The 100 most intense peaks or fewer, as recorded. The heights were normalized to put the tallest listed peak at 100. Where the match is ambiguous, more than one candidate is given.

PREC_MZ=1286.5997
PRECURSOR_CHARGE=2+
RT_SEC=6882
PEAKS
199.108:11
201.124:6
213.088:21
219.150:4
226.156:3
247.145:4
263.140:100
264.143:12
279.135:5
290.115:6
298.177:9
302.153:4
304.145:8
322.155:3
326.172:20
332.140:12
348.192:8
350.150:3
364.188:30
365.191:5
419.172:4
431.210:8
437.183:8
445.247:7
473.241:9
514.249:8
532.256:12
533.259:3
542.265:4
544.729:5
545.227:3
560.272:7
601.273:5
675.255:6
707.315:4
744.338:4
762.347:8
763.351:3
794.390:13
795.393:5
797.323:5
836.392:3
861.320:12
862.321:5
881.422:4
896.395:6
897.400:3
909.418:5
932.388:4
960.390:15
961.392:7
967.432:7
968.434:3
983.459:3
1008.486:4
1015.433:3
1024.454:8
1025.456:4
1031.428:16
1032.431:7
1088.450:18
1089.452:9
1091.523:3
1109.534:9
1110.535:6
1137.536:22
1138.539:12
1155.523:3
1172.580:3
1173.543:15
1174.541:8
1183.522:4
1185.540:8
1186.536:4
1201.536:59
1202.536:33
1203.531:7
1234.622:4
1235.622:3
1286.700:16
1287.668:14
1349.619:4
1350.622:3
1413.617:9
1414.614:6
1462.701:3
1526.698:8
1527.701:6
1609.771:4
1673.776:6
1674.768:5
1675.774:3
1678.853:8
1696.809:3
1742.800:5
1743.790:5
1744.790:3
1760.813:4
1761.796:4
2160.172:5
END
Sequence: M[Oxidation]AFGHDGEVAGLPDIFSW[Oxidation]FVTPF (prob. 0.75)
Neutral mass: 2571.185 Da
Peak labels: 199.108 -> TP internal, 201.124 -> VT internal, 213.088 -> PD internal, 219.150 -> FV-CO internal, 247.145 -> FV internal, 263.140 -> y2+, 264.143 -> y2+ isotope, 290.115 -> SW[Oxidation] internal, 298.177 -> VTP internal, 302.153 -> b3-CH4SO+, 322.155 -> W[Oxidation]F-CO internal, 326.172 -> LPD internal, 348.192 -> IFS internal, 350.150 -> W[Oxidation]F internal, 364.188 -> y3+, 365.191 -> y3+ isotope, 419.172 -> FSW[Oxidation]-H2O internal, 437.183 -> FSW[Oxidation] internal, 445.247 -> y4-H2O+, 473.241 -> PDIF internal, 544.729 -> b11++, 545.227 -> b11++ isotope, 560.272 -> PDIFS internal, 601.273 -> b12++, 675.255 -> b6+, 707.315 -> b14++, 762.347 -> PDIFSW[Oxidation] internal, 763.351 -> PDIFSW[Oxidation] internal isotope, 794.390 -> y6-H2O+, 795.393 -> y6-H2O+ isotope, 797.323 -> b8-CH4SO+, 861.320 -> b8+, 862.321 -> b8+ isotope, 881.422 -> y7-H2O+, 896.395 -> b9-CH4SO+, 897.400 -> b9-CH4SO+ isotope, 960.390 -> b9+, 961.392 -> b9+ isotope, 967.432 -> b10-CH4SO+, 968.434 -> b10-CH4SO+ isotope, 1024.454 -> b11-CH4SO+, 1025.456 -> b11-CH4SO+ isotope, 1031.428 -> b10+, 1032.431 -> b10+ isotope, 1088.450 -> b11+, 1089.452 -> b11+ isotope, 1137.536 -> b12-CH4SO+, 1138.539 -> b12-CH4SO+ isotope, 1155.523 -> b21++, 1173.543 -> a12+, 1174.541 -> a12+ isotope, 1183.522 -> b12-H2O+, 1201.536 -> b12+, 1202.536 -> b12+ isotope, 1203.531 -> b12+ 2nd isotope, 1349.619 -> b14-CH4SO+, 1350.622 -> b14-CH4SO+ isotope, 1413.617 -> b14+, 1414.614 -> b14+ isotope, 1462.701 -> b15-CH4SO+, 1526.698 -> b15+, 1527.701 -> b15+ isotope, 1609.771 -> b16-CH4SO+, 1673.776 -> b16+, 1674.768 -> b16+ isotope, 1675.774 -> b16+ 2nd isotope, 1696.809 -> b17-CH4SO+, 1742.800 -> b17-H2O+, 1743.790 -> b17-H2O+ isotope, 1744.790 -> b17-H2O+ 2nd isotope, 1760.813 -> b17+

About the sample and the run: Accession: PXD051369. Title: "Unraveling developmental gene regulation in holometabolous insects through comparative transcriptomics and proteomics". The sample was prepared from Bombyx mori. Sample conditions: material: whole animal; time: pupa, day 3 post-pupation; stage: pupa. The proteins had been digested by trypsin. Instrument: Orbitrap Exploris 480; fragmentation: HCD.